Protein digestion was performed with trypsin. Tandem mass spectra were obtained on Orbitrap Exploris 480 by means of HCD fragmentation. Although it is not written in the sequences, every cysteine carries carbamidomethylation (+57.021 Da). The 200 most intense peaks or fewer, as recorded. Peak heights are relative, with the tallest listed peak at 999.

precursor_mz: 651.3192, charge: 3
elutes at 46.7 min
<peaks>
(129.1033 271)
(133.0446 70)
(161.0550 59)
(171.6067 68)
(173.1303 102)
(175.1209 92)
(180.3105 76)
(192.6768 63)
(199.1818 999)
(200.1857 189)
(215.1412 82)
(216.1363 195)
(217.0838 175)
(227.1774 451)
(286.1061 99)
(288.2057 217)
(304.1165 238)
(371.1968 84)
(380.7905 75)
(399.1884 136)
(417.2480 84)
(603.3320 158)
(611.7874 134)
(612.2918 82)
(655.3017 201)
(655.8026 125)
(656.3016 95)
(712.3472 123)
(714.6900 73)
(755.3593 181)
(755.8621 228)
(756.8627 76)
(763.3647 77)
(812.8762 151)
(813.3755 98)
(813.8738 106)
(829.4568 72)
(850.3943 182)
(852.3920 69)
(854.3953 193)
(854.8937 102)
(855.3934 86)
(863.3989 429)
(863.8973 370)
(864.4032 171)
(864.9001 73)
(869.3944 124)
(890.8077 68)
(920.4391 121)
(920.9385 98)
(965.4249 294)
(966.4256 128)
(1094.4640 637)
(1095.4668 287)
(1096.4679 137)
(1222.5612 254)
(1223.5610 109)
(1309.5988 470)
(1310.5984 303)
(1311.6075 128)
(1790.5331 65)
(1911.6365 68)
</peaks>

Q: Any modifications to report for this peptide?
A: No.

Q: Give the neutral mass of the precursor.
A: It comes to 1950.936 Da, via (m/z − 1.00728) × 3.

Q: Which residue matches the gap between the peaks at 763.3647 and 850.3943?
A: With a residue mass of 87.0320, serine (S) matches the gap of 87.0296.

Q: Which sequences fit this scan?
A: LLTDSISKEDSCWELR
ID confidence: 0.99

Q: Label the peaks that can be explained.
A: 133.0446: C(cam) immonium, 175.1209: y1, 199.1818: a2, 200.1857: a2 13C, 215.1412: int(LT), 216.1363: int(SK), 217.0838: int(TD), 227.1774: b2, 286.1061: int(TDS-H2O), 288.2057: y2, 304.1165: int(TDS), 417.2480: y3, 603.3320: y4, 611.7874: y9++, 612.2918: y9++ 13C, 655.3017: y10++, 655.8026: y10++ 13C, 656.3016: y10++ 13C2, 755.3593: y12++, 755.8621: y12++ 13C, 763.3647: y5, 812.8762: y13++, 813.3755: y13++ 13C, 813.8738: y13++ 13C2, 850.3943: y6, 854.3953: y14-H2O++, 854.8937: y14-H2O++ 13C, 855.3934: y14-H2O++ 13C2, 863.3989: y14++, 863.8973: y14++ 13C, 864.4032: y14++ 13C2, 864.9001: y14++ 13C3, 965.4249: y7, 966.4256: y7 13C, 1094.4640: y8, 1095.4668: y8 13C, 1096.4679: y8 13C2, 1222.5612: y9, 1223.5610: y9 13C, 1309.5988: y10, 1310.5984: y10 13C, 1311.6075: y10 13C2

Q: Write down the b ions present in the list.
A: b2.

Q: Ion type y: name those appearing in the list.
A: y1, y2, y3, y4, y5, y6, y7, y8, y9, y10, y12, y13 and y14.

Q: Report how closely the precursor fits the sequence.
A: The error is 0.0 ppm, given a calculated m/z of 651.3192.